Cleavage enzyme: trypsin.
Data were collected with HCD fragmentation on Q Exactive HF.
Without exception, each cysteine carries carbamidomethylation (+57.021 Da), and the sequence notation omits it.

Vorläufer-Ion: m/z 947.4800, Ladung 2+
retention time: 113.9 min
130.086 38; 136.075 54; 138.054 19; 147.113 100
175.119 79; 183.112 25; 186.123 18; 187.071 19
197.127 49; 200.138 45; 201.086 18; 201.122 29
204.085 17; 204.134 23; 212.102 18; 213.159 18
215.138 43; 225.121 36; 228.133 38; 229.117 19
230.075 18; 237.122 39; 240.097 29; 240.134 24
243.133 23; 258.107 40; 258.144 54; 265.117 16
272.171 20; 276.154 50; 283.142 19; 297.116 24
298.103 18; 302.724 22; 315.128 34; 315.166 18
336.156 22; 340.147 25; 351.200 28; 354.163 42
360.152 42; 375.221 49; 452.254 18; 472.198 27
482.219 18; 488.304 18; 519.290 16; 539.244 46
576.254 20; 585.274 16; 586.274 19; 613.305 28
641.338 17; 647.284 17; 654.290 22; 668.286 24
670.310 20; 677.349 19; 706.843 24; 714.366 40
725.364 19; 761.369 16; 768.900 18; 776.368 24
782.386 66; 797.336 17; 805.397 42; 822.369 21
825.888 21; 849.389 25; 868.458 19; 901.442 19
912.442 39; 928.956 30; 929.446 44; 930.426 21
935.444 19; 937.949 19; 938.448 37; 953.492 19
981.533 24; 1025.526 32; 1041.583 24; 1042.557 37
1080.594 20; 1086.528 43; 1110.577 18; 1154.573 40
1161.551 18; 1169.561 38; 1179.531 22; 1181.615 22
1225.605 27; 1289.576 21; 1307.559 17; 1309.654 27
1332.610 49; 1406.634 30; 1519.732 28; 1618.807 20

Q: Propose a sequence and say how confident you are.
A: ELDNINDHLDQVLVEK
P(correct): 0.99

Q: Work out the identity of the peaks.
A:
m/z 130.086: y1-NH3
m/z 147.113: y1
m/z 215.138: a2
m/z 225.121: b2-H2O
m/z 243.133: b2
m/z 258.144: y2-H2O
m/z 276.154: y2
m/z 340.147: b3-H2O
m/z 375.221: y3
m/z 472.198: b4
m/z 488.304: y4
m/z 585.274: b5
m/z 654.290: b11 2+
m/z 768.900: y13 2+
m/z 797.336: b7-NH3
m/z 1080.594: y9
m/z 1179.531: b10
m/z 1289.576: b11-H2O
m/z 1307.559: b11
m/z 1309.654: y11
m/z 1406.634: b12
m/z 1519.732: b13
m/z 1618.807: b14

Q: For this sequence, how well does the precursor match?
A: Taking 947.4813 as the calculated m/z, the error equals -1.3 ppm.

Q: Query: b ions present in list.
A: b2, b4, b5, b10, b11, b12, b13 and b14.

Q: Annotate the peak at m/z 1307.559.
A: The signal at m/z 1307.559 corresponds to b11, namely the first 11 residues (ELDNINDHLDQ), charge 1+.